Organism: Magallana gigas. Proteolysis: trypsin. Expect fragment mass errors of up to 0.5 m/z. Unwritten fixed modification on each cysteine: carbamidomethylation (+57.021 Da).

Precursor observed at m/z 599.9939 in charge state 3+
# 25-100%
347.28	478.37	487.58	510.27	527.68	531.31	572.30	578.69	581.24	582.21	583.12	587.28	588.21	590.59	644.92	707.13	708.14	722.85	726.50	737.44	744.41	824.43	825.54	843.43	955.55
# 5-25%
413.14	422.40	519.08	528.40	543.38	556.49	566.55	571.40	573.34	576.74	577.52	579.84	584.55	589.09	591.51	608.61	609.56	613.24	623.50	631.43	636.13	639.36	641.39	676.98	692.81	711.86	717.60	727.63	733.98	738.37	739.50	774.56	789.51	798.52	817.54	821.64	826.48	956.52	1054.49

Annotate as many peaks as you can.
y3 (347.28), b8++ (422.40), y8++ (478.37), b9++ (487.58), y4 (510.27), y9++ (527.68), b10++ (531.31), y10++ (584.55), b11++ (588.21), y5 (623.50), b12++ (644.92), b13++ (726.50), y6 (737.44), y6 isotope (738.37), b7 (744.41), y14++ (798.52), b15-H2O++ (817.54), y7 (824.43), y7 isotope (825.54), b8 (843.43), y8 (955.55), y9 (1054.49)

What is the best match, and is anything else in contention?
  TTSDLLIVMSNLYSLK (secure)

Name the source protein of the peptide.
UTP--glucose-1-phosphate uridylyltransferase (A0A8W8ICT5), residues 908 to 923; the same sequence is also encoded elsewhere (other genes: 4).

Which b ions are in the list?
b7, b8, b9, b10, b11, b12 and b13.

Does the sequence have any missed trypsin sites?
None present.

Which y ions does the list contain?
y3, y4, y5, y6, y7, y8, y9, y10 and y14.